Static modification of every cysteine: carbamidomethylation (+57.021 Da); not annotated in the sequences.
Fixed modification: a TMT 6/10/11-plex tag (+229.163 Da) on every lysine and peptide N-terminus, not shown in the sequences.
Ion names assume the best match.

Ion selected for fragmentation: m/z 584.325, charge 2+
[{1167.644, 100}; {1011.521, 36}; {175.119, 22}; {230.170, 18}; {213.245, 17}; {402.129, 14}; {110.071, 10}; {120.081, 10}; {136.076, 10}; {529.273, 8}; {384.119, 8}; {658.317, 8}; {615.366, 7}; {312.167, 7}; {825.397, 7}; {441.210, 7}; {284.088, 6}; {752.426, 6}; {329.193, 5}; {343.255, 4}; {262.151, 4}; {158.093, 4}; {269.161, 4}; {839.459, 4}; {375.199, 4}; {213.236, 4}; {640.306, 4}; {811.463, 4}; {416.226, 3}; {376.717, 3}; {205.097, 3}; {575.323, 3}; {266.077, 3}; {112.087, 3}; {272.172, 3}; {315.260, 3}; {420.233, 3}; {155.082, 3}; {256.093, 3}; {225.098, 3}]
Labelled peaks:
imm. H 110.071
imm. R-NH3 112.087
y1-NH3 158.093
y1 175.119
cleaved tag 230.170
y3-NH3 312.167
a1 315.260
y3 329.193
b1 343.255
b5^2+ 376.717
y4 416.226
b6^2+ 420.233
precursor-H2O^2+ 575.323
b4 615.366
b5 752.426
a6 811.463
y8 825.397
b6 839.459
precursor 1167.644
Possible peptides:
* LGSQHSPGR: 98%
Chemical formula: C46[13C]4H83N16[15N]O15 | Theoretical neutral mass: 1166.6359 Da | Intensity explained: 58% | Bond coverage: 5 of 8 | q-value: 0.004 | Source protein: Abl interactor 1 (ABI1, Q8IZP0) | Taxon: Homo sapiens

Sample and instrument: The sample was taken from Homo sapiens. Proteins were proteolysed with trypsin. The instrument used was Q Exactive HF-X. Where isotope peaks gave a fragment's charge, it was converted to its singly charged m/z.